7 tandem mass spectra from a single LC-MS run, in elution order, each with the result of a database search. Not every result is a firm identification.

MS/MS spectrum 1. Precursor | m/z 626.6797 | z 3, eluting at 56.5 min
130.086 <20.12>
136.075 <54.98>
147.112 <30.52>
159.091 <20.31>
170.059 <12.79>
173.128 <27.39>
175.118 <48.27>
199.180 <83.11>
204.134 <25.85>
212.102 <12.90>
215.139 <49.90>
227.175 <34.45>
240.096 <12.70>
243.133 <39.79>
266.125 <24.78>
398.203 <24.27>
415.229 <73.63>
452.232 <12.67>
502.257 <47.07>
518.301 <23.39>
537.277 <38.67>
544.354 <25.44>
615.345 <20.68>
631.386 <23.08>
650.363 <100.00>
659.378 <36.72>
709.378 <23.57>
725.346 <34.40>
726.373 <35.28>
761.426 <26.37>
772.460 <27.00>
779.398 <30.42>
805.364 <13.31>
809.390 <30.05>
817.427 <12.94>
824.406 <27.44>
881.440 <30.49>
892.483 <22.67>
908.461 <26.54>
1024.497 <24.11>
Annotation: 130.09: y_1-NH3 | 147.11: y_1 | 199.18: a_2 | 204.13: y_2 | 227.18: b_2 | 398.20: y_4-NH3 | 415.23: y_4 | 502.26: y_5 | 615.35: y_6 | 726.37: y_7-NH3
Putative IDs:
- LILTSHQQNVQLSPNGK isolated at M+1 (85%)
Formula: C81H137N25O26 | Theoretical neutral mass: 1876.0167 Da

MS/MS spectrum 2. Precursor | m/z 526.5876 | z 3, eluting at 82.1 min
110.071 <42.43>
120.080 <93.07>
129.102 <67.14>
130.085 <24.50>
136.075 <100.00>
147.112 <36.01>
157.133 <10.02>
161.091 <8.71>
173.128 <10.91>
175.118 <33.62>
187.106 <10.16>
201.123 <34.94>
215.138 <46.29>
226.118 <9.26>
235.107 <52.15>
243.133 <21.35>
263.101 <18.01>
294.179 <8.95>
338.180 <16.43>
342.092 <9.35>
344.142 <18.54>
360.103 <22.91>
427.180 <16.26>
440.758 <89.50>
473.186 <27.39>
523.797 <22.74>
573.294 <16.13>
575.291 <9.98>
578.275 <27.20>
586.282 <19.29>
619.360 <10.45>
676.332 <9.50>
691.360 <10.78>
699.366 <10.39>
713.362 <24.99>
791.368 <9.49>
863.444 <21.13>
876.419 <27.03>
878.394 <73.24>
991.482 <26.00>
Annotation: 110.07: immonium H | 120.08: immonium F | 129.10: y_1-H2O | 130.09: y_1-NH3 | 147.11: y_1 | 215.14: a_2 | 243.13: b_2 | 294.18: y_2 | 342.09: internal EDD-H2O | 344.14: internal DDI | 360.10: internal EDD | 473.19: b_4 | 575.29: y_5 | 676.33: y_6 | 699.37: b_6 | 791.37: y_7 | 878.39: y_8 | 991.48: y_9
Putative IDs:
- LEDDIISDTSGHFK isolated at M+1 (99%)
Formula: C68H105N17O26 | Theoretical neutral mass: 1575.7417 Da | Source protein: Annexin (MEDL_5833, A0A8S3Q2H6)

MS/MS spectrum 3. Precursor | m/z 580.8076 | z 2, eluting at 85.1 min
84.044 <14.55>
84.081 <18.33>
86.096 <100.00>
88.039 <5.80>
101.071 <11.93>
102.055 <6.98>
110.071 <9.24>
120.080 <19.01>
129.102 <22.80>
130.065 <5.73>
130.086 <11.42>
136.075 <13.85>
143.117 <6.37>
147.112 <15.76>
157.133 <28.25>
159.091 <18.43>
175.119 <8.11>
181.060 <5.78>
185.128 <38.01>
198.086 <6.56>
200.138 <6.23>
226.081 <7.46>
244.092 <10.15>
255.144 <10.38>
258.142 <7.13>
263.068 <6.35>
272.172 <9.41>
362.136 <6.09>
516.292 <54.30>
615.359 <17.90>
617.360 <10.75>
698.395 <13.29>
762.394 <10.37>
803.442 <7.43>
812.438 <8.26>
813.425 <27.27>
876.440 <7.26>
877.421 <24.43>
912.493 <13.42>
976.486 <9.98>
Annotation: 84.04: immonium Q-NH3 | 84.08: immonium K-NH3 | 86.10: immonium L/I | 88.04: immonium D | 101.07: a_1 | 129.10: y_1-H2O | 130.09: y_1-NH3 | 147.11: y_1 | 159.09: immonium W | 226.08: b_2-H2O | 244.09: b_2 | 258.14: y_2-NH3 | 617.36: y_5 | 803.44: y_6
Putative IDs:
- QDIWTQLQK isolated at M+1 (80%)

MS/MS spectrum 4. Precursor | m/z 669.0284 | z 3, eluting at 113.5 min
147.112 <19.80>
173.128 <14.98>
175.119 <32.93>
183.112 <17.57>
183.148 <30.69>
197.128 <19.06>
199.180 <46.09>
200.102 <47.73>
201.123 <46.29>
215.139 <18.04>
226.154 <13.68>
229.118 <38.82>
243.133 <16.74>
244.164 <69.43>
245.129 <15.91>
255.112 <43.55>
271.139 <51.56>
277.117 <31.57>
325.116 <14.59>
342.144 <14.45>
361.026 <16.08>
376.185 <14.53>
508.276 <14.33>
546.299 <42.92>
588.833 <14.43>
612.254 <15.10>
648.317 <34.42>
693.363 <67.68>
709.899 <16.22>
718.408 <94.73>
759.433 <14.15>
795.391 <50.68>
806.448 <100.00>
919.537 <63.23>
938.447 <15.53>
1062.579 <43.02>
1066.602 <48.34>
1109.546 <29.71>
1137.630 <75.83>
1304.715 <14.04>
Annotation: 147.11: y_1 | 226.15: y_2-H2O | 244.16: y_2 | 342.14: b_3-NH3 | 508.28: y_4 | 718.41: y_6 | 1062.58: y_9 | 1304.72: y_11
Putative IDs:
- NPFEVLELDTKPITYPK isolated at M+1 (90%)
Formula: C94H146N20O28 | Theoretical neutral mass: 2003.0615 Da | Source protein: RSPRY1 (MEDL_32315, A0A8S3SE68)

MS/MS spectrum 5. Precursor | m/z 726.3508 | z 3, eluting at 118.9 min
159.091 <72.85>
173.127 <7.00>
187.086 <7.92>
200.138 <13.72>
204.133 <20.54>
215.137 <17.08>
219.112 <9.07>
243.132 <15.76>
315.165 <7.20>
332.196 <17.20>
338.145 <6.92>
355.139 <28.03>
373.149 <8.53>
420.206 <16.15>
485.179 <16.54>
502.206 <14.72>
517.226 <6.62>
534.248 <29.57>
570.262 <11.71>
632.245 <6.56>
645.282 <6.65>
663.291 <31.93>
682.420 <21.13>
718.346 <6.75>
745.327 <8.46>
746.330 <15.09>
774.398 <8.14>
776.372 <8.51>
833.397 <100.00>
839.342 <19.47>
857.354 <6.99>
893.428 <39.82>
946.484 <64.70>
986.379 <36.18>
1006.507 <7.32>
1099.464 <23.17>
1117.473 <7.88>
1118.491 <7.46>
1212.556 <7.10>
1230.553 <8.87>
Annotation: 159.09: immonium W | 204.13: y_2 | 215.14: internal LE-CO | 219.11: internal FA | 243.13: internal LE | 315.17: y_3-H2O | 338.15: internal AEH | 355.14: b_3-H2O | 373.15: b_3 | 420.21: y_4 | 485.18: internal AEHM[Oxidation] | 502.21: b_4-H2O | 517.23: y_5-NH3 | 534.25: y_5 | 645.28: y_6-H2O | 663.29: y_6 | 776.37: y_7 | 833.40: y_8 | 839.34: b_7-H2O | 857.35: b_7 | 946.48: y_9 | 986.38: b_8-H2O | 1099.46: b_9-H2O | 1117.47: b_9 | 1230.55: b_10
Putative IDs:
- EGWFAEHM[Oxidation]LILGLENSEGK isolated at M+1 (99%)
Formula: C97H146N24O31S | Theoretical neutral mass: 2175.0307 Da | Source protein: phosphoenolpyruvate carboxykinase (GTP) (MEDL_62346, A0A8S3VAP4)

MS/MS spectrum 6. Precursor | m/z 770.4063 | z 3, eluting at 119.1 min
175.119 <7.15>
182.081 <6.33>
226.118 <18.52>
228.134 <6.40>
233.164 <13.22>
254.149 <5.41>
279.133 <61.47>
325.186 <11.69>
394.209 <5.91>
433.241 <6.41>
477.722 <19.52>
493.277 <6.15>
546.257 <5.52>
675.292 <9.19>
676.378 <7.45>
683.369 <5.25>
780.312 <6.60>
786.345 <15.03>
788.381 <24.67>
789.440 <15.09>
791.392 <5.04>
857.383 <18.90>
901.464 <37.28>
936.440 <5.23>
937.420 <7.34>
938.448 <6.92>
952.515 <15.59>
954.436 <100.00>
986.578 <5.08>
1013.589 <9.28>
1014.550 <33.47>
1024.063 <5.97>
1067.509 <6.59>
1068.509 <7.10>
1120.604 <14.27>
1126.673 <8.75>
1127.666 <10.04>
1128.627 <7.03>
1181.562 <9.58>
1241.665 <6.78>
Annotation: 175.12: y_1 | 226.12: internal PAG | 228.13: internal LN | 254.15: internal PGV | 325.19: internal NIP | 477.72: y_9^2 | 546.26: internal PGVYE | 675.29: internal PGVYEE | 786.35: y_7 | 788.38: b_7 | 857.38: y_8 | 901.46: b_8 | 954.44: y_9 | 1014.55: b_9 | 1181.56: y_11 | 1241.67: b_11
Putative IDs:
- IPGVYEEILLNIPAGSQSHDR isolated at M+1 (90%)
Formula: C102H162N28O33 | Theoretical neutral mass: 2307.1859 Da | Source protein: DNAJA3 (MEDL_4675, A0A8S3PYN7)

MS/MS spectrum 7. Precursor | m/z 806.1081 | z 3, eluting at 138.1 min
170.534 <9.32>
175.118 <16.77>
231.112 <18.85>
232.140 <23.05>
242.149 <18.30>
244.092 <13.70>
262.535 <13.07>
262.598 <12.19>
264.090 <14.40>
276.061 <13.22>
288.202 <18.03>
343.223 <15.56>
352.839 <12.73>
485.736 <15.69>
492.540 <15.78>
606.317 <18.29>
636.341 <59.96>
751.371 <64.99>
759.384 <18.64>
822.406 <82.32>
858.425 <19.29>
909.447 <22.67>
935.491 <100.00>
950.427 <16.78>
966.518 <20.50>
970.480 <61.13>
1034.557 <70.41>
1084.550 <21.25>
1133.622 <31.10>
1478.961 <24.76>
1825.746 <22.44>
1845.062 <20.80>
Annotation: 175.12: y_1 | 242.15: internal LQ | 244.09: b_3 | 606.32: b_11^2 | 636.34: y_5 | 751.37: y_6 | 822.41: y_7 | 935.49: y_8 | 970.48: b_9 | 1034.56: y_9 | 1133.62: y_10
Putative IDs:
- GADIKQEDILQAVVIADTFNVR isolated at M+1 (90%)
Formula: C106H175N29O35 | Theoretical neutral mass: 2414.2805 Da | Source protein: Translation initiation factor eIF2B subunit epsilon (MEDL_52497, A0A8S3UD91)

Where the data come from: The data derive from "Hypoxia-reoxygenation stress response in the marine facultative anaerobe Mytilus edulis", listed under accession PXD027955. Origin (species): Mytilus edulis. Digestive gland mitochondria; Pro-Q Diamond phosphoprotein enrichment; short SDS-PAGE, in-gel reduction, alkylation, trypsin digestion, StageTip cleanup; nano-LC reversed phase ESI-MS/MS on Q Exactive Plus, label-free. The sample: material: digestive gland mitochondria; extract: phosphoprotein enrichment; treatment: normoxic control. Peptides were generated by digestion with trypsin.